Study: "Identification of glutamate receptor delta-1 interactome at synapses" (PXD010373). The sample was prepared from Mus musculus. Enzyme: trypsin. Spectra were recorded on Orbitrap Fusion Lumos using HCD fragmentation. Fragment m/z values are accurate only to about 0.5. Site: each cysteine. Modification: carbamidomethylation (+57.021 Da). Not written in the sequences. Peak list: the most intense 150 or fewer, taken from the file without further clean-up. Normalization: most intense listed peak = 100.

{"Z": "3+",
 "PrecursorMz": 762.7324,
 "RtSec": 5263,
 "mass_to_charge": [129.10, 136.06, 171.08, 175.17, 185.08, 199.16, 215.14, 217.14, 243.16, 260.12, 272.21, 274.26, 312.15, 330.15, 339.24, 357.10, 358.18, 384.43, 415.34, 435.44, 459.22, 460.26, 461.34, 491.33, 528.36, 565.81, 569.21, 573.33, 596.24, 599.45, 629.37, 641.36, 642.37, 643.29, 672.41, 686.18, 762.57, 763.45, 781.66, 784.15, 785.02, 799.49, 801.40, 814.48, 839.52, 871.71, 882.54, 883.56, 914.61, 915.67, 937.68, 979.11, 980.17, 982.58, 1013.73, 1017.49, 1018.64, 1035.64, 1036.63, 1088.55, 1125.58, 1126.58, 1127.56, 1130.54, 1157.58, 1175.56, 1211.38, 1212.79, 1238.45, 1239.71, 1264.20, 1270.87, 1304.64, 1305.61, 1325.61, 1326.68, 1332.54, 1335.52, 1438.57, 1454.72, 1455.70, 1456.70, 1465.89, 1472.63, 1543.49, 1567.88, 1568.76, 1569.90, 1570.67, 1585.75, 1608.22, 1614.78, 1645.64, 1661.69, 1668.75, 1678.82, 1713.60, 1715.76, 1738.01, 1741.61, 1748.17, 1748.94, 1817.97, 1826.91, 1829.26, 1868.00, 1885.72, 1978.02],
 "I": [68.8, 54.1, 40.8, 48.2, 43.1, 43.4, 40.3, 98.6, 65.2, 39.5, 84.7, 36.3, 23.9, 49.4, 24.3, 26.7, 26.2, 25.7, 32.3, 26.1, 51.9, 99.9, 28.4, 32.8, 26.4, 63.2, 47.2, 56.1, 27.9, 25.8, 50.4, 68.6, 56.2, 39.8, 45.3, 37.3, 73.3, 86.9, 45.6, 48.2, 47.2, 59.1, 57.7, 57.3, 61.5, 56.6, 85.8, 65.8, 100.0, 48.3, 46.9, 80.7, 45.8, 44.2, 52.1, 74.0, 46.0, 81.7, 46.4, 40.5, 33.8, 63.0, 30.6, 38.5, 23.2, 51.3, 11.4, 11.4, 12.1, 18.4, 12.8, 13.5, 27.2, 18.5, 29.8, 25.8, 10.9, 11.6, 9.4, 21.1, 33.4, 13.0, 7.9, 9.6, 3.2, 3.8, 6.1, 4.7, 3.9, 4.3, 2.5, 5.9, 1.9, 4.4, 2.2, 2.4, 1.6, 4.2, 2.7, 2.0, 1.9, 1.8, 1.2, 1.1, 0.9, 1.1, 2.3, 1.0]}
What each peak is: 175.17 = y1+; 274.26 = y2+; 460.26 = y3+; 573.33 = y4+; 672.41 = y5+; 801.40 = y6+; 1017.49 = y8+; 1088.55 = y9+; 1175.56 = y10+; 1304.64 = y11+; 528.36 = b6+; 641.36 = b7+; 435.44 = b10++; 982.58 = b11+; 1614.78 = b17+; 1826.91 = b19+; 1157.58 = y10-H2O+; 243.16 = a3+; 461.34 = y3+ 13C; 1018.64 = y8+ 13C; 1305.61 = y11+ 13C
Sequences that fit:
  QAALSGINGGLESASEEVIWVR [confident]
Mods: none | Precursor mass error: +4.5 ppm | Protein match: Rho guanine nucleotide exchange factor TIAM1 (Tiam1, Q60610) | Precursor neutral mass: 2285.175 Da | Residues whose order the peaks leave open: Q1-G6, N8-G10, S15-E16